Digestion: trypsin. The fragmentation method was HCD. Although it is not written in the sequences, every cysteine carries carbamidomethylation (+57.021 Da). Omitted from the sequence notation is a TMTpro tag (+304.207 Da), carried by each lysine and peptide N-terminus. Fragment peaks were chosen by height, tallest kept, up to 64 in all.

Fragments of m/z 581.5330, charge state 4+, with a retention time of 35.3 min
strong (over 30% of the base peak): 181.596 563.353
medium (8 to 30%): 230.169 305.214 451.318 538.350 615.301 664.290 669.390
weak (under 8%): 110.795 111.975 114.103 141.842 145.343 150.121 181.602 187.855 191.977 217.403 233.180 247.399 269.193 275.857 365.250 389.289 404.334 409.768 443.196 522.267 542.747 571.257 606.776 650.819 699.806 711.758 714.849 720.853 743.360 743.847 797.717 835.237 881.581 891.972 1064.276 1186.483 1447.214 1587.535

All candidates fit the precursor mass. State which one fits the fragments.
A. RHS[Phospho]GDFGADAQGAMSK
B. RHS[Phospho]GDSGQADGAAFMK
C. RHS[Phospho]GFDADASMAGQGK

A.

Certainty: 0.99
Interpreted peaks:
* 451.318 = y1
* 538.350 = y2
* 669.390 = y3
* 542.747 = b6^2
* 571.257 = b7^2
* 606.776 = b8^2
* 664.290 = b9^2
* 443.196 = b9^3
* 699.806 = b10^2
* 522.267 = b7-H3PO4^2
* 615.301 = b9-H3PO4^2
* 650.819 = b10-H3PO4^2
* 714.849 = b11-H3PO4^2
* 743.360 = b12-H3PO4^2
* 305.214 = intact tag